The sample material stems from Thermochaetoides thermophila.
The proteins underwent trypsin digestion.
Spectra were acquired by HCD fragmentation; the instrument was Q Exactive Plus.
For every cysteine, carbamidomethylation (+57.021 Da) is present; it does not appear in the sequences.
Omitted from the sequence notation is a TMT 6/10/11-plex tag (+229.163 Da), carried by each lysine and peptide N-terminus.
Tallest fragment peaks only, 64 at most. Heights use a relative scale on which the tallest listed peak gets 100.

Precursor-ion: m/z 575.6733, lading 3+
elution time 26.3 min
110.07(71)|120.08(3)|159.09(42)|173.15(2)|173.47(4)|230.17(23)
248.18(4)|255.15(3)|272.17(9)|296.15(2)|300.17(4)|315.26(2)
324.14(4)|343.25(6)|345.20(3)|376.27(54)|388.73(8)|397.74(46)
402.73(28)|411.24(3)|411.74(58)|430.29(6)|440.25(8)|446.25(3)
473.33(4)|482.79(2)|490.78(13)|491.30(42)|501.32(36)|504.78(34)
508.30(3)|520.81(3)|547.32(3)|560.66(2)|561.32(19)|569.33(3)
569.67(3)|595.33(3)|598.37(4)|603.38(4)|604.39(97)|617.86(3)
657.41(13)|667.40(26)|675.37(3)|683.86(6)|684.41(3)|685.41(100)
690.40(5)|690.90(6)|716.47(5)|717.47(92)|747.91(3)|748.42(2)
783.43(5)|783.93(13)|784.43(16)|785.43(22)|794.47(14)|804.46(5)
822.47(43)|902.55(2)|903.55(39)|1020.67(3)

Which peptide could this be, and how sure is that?
LSAPSHWLLDK
Estimated probability: 99%

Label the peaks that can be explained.
110.07	immonium H
159.09	immonium W
230.17	intact tag
272.17	internal WL-CO
296.15	internal HW-CO
300.17	internal WL
315.26	a1+
324.14	internal HW
343.25	b1+
376.27	y1+
402.73	b6-H2O++
411.74	b6++
430.29	b2+
473.33	a3+
491.30	y2+
501.32	b3+
504.78	b7++
520.81	y6++
561.32	b8++
569.67	precursor-H2O+++
598.37	b4+
604.39	y3+
617.86	b9++
657.41	a5+
667.40	b5-H2O+
675.37	b10++
685.41	b5+
717.47	y4+
794.47	a6+
804.46	b6-H2O+
822.47	b6+
903.55	y5+

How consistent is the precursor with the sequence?
The theoretical m/z is 575.6748, which gives an error of -2.7 ppm.